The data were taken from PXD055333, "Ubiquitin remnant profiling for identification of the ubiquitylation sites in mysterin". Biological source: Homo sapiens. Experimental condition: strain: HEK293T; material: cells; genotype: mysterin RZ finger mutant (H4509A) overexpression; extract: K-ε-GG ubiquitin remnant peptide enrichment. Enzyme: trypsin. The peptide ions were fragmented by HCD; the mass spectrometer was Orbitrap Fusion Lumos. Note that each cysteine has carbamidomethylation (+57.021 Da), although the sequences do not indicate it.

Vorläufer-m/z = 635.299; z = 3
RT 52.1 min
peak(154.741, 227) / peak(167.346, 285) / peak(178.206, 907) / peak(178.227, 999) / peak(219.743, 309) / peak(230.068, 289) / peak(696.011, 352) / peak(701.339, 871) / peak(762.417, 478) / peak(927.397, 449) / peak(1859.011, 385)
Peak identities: 701.339: y5, 927.397: b7
Suggested sequence: K(gg)EPVDEDLYPEHYR (prob. 0.60)